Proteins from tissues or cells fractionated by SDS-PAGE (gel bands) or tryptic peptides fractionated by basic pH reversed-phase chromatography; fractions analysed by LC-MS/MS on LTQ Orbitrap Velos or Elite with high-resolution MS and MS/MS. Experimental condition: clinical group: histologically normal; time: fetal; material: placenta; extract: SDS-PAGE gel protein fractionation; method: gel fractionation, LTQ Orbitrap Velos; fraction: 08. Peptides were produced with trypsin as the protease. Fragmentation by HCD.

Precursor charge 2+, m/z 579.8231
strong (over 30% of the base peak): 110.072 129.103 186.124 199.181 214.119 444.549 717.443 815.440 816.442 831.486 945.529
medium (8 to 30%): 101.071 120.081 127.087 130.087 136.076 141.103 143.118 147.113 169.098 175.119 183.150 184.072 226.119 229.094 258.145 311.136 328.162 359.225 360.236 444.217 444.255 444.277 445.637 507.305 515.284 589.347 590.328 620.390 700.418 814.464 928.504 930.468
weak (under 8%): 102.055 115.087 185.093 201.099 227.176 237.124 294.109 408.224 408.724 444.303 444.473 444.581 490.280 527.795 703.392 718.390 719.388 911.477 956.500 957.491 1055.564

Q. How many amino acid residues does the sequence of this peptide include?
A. 10 residues in total.

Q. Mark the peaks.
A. 147.113 is y1 +K | 360.236 is y3 +GR | 507.305 is y4 +F | 620.390 is y5 +I | 717.443 is y6 +P | 359.225 is y6²⁺ | 831.486 is y7 +N | 945.529 is y8 +N | 214.119 is b2 +NV | 328.162 is b3 +N | 129.103 is y1-H2O | 130.087 is y1-NH3 | 490.280 is y4-NH3 | 700.418 is y6-NH3 | 814.464 is y7-NH3 | 928.504 is y8-NH3 | 311.136 is b3-NH3 | 186.124 is a2 | 201.099 is int. NN-CO | 229.094 is int. NN | 120.081 is imm(F)

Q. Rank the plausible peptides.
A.
1. NVNNPIFGRK (prob. 0.99)

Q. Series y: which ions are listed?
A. y1, y3, y4, y5, y6, y7 and y8.

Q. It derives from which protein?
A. Calpain-6 (CAPN6, Q9Y6Q1), residues 342 to 351.

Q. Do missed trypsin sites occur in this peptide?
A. 1: after R9.

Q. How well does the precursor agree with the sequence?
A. From the calculated m/z, 579.8225, an error of +1.0 ppm follows.